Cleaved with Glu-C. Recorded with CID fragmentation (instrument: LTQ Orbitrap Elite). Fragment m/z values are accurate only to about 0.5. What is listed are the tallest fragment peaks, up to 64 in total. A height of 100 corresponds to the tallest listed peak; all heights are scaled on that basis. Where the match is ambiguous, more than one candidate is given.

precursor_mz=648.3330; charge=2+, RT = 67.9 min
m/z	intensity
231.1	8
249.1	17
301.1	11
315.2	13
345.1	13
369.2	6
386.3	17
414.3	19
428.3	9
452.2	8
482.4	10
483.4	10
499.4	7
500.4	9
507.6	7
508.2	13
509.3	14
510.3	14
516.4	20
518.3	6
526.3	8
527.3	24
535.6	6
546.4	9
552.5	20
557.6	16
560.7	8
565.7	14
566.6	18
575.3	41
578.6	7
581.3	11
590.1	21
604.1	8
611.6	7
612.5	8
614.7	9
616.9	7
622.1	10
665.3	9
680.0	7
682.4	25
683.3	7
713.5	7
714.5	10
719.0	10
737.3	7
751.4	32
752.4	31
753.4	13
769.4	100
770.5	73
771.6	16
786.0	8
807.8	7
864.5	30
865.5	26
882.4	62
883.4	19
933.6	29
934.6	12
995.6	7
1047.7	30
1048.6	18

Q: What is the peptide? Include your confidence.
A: VSNLLSRYNTE
Reliability: near certain, 99%

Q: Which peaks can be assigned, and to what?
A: 249.1 [y2 +TE], 526.3 [y4 +YN], 682.4 [y5 +R], 769.4 [y6 +S], 882.4 [y7 +L], 995.6 [y8 +L], 301.1 [b3 +VSN], 414.3 [b4 +L], 527.3 [b5 +L], 933.6 [b8 +SRY], 1047.7 [b9 +N], 231.1 [y2-H2O], 345.1 [y3-H2O], 508.2 [y4-H2O], 665.3 [y5-NH3], 509.3 [b5-H2O], 510.3 [b5-NH3], 386.3 [a4], 499.4 [a5], 683.3 [y5 M+1], 883.4 [y7 M+1], 934.6 [b8 M+1], 1048.6 [b9 M+1]

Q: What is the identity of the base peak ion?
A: m/z 769.4 represents y6, namely the last 6 residues (SRYNTE), charge 1+.

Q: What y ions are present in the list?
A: y2, y4, y5, y6, y7 and y8.